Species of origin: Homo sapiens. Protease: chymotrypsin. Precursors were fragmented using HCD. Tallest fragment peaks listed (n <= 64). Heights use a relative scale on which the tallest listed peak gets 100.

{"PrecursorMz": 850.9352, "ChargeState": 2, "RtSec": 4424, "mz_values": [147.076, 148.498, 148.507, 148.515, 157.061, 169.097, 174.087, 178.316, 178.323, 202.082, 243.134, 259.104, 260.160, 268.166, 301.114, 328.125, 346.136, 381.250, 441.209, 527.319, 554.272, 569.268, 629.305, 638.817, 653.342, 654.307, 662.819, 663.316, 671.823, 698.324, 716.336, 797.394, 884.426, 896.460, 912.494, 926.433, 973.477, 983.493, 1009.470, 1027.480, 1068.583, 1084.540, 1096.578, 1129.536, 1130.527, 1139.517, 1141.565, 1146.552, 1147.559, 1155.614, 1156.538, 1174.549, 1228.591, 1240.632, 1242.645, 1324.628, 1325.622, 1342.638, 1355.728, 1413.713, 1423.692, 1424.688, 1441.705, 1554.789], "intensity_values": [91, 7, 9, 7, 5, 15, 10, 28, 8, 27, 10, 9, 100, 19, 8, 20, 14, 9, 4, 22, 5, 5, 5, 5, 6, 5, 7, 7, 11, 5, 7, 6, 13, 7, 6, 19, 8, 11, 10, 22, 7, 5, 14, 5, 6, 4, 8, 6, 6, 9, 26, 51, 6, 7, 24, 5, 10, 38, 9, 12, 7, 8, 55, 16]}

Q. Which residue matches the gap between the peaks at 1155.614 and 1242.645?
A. The spacing of 87.031 matches serine (S), whose residue mass is 87.032.

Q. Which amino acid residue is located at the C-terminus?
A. Q (glutamine).

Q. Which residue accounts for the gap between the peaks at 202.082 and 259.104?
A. The separation is 57.022, consistent with glycine (G) at residue mass 57.021.

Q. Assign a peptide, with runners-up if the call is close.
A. NSGSLSSGVHTFPAVLQ [0.99]

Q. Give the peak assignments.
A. 147.076 -> y1, 169.097 -> internal PA, 174.087 -> a2, 202.082 -> b2, 243.134 -> y2-NH3, 259.104 -> b3, 260.160 -> y2, 268.166 -> internal PAV, 328.125 -> b4-H2O, 346.136 -> b4, 381.250 -> internal PAVL, 441.209 -> b5-H2O, 527.319 -> y5, 662.819 -> b14-H2O++, 663.316 -> b14-H2O++ iso1, 671.823 -> b14++, 912.494 -> y8, 926.433 -> b10, 1009.470 -> b11-H2O, 1027.480 -> b11, 1068.583 -> y10, 1146.552 -> a12, 1147.559 -> a12 iso1, 1155.614 -> y11, 1156.538 -> b12-H2O, 1174.549 -> b12, 1242.645 -> y12, 1324.628 -> b14-H2O, 1325.622 -> b14-NH3, 1342.638 -> b14, 1355.728 -> y13, 1413.713 -> a15, 1423.692 -> b15-H2O, 1424.688 -> b15-NH3, 1441.705 -> b15, 1554.789 -> b16

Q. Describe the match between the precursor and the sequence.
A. The calculated value is m/z 850.9338, and the resulting error is +1.7 ppm.